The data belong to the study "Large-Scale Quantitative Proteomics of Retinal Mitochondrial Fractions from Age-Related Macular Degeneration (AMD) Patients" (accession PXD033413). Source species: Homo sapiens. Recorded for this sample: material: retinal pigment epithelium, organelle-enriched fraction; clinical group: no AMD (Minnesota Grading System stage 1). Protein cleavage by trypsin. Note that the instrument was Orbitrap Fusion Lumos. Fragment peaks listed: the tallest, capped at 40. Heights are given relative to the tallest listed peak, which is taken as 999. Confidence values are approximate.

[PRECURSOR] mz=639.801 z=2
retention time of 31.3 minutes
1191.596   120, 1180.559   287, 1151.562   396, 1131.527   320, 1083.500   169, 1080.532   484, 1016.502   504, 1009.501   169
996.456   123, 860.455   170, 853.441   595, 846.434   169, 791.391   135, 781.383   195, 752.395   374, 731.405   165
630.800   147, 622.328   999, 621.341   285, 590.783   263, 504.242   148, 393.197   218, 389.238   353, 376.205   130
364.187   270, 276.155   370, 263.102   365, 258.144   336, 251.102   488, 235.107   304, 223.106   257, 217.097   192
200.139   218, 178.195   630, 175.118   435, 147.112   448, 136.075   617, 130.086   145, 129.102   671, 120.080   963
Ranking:
* FDYTNSEFKK | near certain, 99%
Modified residues: none
Formula: C59H83N13O19
Intensity explained: 40%
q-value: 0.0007
From protein: Cytochrome P450 2U1 (CYP2U1, Q7Z449)
Residues: 241-250
Observed mass: 1277.587 Da
Order not fixed by the main ion series: N5-K9
Peak identities:
1191.596   120 ?, 1180.559   287 ?, 1151.562   396 ?, 1131.527   320 y9, 1083.500   169 ?, 1080.532   484 ?, 1016.502   504 y8, 1009.501   169 ?
996.456   123 ?, 860.455   170 ?, 853.441   595 y7, 846.434   169 ?, 791.391   135 ?, 781.383   195 ?, 752.395   374 y6, 731.405   165 ?
630.800   147 prec-H2O++, 622.328   999 ?, 621.341   285 ?, 590.783   263 ?, 504.242   148 ?, 393.197   218 ?, 389.238   353 ?, 376.205   130 ?
364.187   270 ?, 276.155   370 ?, 263.102   365 b2, 258.144   336 ?, 251.102   488 ?, 235.107   304 a2, 223.106   257 ?, 217.097   192 ?
200.139   218 ?, 178.195   630 ?, 175.118   435 ?, 147.112   448 y1, 136.075   617 Imm-Y, 130.086   145 y1-NH3, 129.102   671 y1-H2O, 120.080   963 Imm-F